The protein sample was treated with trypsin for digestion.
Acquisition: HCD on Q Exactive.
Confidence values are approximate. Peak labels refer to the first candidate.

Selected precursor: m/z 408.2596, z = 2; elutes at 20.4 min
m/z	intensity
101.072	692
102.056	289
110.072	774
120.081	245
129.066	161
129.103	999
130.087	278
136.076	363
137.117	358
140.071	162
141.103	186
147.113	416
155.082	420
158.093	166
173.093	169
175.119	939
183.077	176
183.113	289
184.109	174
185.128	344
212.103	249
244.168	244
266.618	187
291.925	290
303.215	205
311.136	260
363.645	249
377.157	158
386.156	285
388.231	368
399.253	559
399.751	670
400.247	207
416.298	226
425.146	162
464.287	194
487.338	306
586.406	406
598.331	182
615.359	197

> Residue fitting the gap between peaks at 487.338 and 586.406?
The gap comes to 99.068. The residue that fits is valine (V), residue mass 99.068.

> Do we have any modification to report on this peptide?
No, none.

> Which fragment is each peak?
y1 +R at 175.119, y2 +K at 303.215, y3 +L at 416.298, y4 +A at 487.338, y4²⁺ at 244.168, y5 +V at 586.406, y1-NH3 at 158.093, b2-H2O at 212.103, a1 at 101.072, prec-H2O²⁺ at 399.253, prec-NH3²⁺ at 399.751

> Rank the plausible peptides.
QTVALKR
Posterior probability: 98%

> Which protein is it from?
Sec1 family domain-containing protein 1 (SCFD1, Q8WVM8, Homo sapiens), residues 19 to 25.